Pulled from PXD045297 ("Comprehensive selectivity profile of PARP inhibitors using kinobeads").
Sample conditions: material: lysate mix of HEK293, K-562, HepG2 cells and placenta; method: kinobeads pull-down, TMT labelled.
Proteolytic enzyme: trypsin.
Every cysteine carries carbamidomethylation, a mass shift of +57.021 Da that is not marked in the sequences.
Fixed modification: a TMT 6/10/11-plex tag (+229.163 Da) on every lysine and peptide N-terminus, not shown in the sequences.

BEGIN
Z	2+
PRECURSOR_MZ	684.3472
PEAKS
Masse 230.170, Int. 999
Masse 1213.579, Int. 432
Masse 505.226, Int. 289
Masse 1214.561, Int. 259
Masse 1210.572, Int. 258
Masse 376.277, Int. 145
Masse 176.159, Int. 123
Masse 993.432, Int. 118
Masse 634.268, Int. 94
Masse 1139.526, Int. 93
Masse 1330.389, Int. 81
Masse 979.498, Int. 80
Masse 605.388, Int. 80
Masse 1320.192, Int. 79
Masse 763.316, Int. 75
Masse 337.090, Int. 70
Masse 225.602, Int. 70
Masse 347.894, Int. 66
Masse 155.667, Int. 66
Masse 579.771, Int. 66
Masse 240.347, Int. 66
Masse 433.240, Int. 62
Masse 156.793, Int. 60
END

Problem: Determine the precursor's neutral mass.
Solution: Neutral mass: 1366.680 Da; formula: (m/z − 1.00728) × 2.

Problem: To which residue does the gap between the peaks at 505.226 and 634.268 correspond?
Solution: Gap 129.042: glutamate (E), residue mass 129.043.

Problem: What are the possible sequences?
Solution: CDEETQK, high, 90%

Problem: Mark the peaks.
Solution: 376.277 y1, 605.388 y3, 505.226 b2, 634.268 b3, 763.316 b4, 230.170 whole tag

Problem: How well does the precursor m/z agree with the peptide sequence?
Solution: We calculate m/z 684.3475, so the error is -0.4 ppm.

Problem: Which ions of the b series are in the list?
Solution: b2, b3 and b4.